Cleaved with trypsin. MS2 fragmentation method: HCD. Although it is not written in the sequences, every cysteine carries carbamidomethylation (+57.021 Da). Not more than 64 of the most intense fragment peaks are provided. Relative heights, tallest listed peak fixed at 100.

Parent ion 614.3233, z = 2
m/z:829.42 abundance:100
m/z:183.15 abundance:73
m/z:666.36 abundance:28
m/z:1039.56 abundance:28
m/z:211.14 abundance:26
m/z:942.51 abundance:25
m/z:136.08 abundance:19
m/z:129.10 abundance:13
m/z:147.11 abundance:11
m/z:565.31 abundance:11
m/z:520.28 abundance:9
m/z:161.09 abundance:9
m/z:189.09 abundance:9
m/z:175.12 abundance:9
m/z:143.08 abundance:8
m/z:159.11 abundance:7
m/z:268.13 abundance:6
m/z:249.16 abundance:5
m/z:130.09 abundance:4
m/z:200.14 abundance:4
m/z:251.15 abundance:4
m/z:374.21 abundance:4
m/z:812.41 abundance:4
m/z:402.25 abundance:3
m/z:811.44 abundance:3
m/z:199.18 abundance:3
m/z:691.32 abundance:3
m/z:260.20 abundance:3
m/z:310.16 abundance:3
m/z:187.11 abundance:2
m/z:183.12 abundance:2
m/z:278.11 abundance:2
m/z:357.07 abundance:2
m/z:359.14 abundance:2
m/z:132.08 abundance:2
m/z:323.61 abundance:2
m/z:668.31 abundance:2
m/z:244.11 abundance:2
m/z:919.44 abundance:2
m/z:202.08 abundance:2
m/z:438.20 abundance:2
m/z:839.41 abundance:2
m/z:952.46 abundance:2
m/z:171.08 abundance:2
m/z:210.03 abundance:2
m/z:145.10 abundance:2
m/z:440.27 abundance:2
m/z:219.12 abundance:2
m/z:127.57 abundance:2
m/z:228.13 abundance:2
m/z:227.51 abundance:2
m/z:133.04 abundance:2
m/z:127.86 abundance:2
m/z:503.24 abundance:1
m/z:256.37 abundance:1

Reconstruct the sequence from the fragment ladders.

The neutral mass is 1226.632 Da for the 2+ precursor at m/z 614.3233.

The y-ion series, read from the C-terminus, with a start of 19.018 (water plus a proton):
y1 175.12: +156.10 = R
y3 402.25: +227.13 = a gap that may be A + R, or L/I + N, or Q + V (this step gives no order)
y4 565.31: +163.06 = Y
y5 666.36: +101.05 = T
y6 829.42: +163.06 = Y
y7 942.51: +113.09 = L/I
y8 1039.56: +97.05 = P
From the last y ion to the intact peptide (MH+): 188.08 = a gap that may be G + M, or S + T (this step gives no order)

The steps fix <gap 188.08>PLYTY<gap 227.13>R, where a mass stands for residues that they leave open. Read L as L or I.

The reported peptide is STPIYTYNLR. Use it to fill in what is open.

188.08: ST, 188.080 by calculation
227.13: NL, 227.127 by calculation
Whole peptide: calculated 1226.630 Da, measured 1226.632.

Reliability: secure
Marked peaks: 136.08 -> imm(Y), 161.09 -> a2+, 171.08 -> b2-H2O+, 175.12 -> y1+, 183.15 -> PI-CO internal, 189.09 -> b2+, 200.14 -> NL-CO internal, 211.14 -> PI internal, 228.13 -> NL internal, 268.13 -> b3-H2O+, 278.11 -> YN internal, 402.25 -> y3+, 520.28 -> y8++, 565.31 -> y4+, 666.36 -> y5+, 829.42 -> y6+, 942.51 -> y7+, 1039.56 -> y8+